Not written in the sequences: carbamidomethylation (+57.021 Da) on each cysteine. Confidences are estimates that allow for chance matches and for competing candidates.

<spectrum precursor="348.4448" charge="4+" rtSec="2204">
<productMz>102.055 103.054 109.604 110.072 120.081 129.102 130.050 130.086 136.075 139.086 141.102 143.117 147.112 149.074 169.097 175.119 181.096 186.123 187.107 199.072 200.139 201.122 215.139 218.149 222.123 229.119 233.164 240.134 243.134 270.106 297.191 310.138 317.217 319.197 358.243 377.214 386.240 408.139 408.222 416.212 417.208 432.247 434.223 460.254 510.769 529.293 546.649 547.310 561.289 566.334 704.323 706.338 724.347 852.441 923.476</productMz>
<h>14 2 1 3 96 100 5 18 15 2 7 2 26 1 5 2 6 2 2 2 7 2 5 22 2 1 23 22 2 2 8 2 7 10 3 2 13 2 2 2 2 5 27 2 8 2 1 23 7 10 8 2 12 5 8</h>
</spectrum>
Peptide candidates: {"LEKPAKYEDVAK": "99%"}
Calculated monoisotopic mass: 1389.7504 Da
Precursor error: -0.2 ppm
Intensity explained: 50%
Bonds covered: 10 of 11
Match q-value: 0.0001
Measured neutral mass: 1389.750 Da
Explained peaks: 129.102: y1-H2O; 147.112: y1; 218.149: y2; 130.086: y1-NH3; 136.075: imm(Y); 102.055: imm(E); 724.347: y6; 297.191: KPA internal; 704.323: PAKYED internal; 510.769: y9^2+; 923.476: y8; 561.289: y5; 200.139: y2-H2O; 317.217: y3; 432.247: y4; 852.441: y7; 215.139: a2; 460.254: PAKY internal; 706.338: y6-H2O; 201.122: y2-NH3; 408.139: YED internal; 243.134: b2

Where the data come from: Proteolysis: trypsin. Recorded on Q Exactive Plus.